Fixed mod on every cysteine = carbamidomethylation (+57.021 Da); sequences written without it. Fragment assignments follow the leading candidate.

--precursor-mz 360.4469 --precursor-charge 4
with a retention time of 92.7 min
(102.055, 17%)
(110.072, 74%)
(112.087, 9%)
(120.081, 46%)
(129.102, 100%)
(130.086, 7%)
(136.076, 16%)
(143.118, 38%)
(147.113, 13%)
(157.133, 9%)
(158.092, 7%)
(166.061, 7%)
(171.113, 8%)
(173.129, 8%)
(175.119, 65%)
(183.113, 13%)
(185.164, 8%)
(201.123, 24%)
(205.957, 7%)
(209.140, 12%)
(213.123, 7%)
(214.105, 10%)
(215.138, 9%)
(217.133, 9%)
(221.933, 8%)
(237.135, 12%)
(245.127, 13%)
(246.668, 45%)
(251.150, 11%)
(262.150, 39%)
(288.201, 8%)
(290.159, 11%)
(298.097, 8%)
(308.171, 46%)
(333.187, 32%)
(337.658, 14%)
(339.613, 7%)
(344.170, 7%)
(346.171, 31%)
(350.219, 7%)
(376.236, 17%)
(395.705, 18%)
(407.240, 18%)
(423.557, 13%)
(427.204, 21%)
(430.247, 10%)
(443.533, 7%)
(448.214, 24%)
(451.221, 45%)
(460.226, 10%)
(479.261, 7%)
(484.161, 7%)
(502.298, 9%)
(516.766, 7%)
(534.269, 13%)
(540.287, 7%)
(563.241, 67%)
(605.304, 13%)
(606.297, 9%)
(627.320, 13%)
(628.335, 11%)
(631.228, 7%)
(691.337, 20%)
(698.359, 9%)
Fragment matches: 102.055 is E immonium | 110.072 is H immonium | 112.087 is R-NH3 immonium | 143.118 is a2 | 158.092 is y1-NH3 | 171.113 is b2 | 175.119 is y1 | 209.140 is int HV-CO | 237.135 is int HV | 245.127 is y2-NH3 | 251.150 is int IH | 262.150 is y2 | 290.159 is b3-H2O | 308.171 is b3 | 333.187 is y3 | 337.658 is y6-NH3++ | 346.171 is y6++ | 350.219 is int IHV | 395.705 is y7++ | 407.240 is b4 | 423.557 is y11+++ | 448.214 is y4 | 451.221 is y8-H2O++ | 460.226 is y8++ | 479.261 is int HVLE | 516.766 is y9++ | 563.241 is y5 | 691.337 is y6
Hits:
- GIHVLEVKDDASR (prob. 99%)
Modified residues: none; Calculated monoisotopic mass: 1437.7576 Da; Share of listed intensity explained: 56%; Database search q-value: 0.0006; Order not shown by the fragments: G1-I2

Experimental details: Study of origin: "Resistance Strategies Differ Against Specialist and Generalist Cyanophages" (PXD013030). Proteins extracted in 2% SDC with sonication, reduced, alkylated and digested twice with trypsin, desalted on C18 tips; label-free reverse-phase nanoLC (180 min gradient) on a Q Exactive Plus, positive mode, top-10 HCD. Experimental condition: organism: Synechococcus; treatment: cyanophage infection. The peptides result from digestion with trypsin. The data were collected using HCD fragmentation.